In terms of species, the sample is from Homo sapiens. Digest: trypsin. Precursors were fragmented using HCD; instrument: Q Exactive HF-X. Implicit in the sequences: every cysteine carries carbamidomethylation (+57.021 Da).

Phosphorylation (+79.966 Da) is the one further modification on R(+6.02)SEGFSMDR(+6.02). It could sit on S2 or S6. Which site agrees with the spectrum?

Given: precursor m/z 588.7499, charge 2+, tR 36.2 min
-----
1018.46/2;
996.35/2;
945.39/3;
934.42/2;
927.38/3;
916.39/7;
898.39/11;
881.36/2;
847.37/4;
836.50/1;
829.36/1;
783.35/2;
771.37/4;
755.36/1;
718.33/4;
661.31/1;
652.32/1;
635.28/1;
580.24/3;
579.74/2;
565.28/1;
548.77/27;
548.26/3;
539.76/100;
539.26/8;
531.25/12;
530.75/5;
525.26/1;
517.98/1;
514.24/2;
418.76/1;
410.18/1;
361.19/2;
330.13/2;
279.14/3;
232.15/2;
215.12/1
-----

R(+6.02)S(+79.97)EGFSMDR(+6.02), with S2 as the site. There is a fit between b2 at 330.13, y6 at 718.33 and y7 at 847.37 and S2, and none between b2 at 330.13, y6 at 718.33 and y7 at 847.37 and S6.

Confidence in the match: 99%
Assigned peaks:
- b2-H3PO4, 232.15
- y2-NH3, 279.14
- b2, 330.13
- b3-H3PO4, 361.19
- y3-NH3, 410.18
- y4, 514.24
- p-H3PO4^2, 539.76
- b5-H3PO4, 565.28
- p-H2O^2, 579.74
- p-NH3^2, 580.24
- b6-H3PO4, 652.32
- y5, 661.31
- y6, 718.33
- b7-H3PO4, 783.35
- y7-H2O, 829.36
- y7, 847.37
- b8-H3PO4, 898.39
- y8-H3PO4, 916.39
- b8, 996.35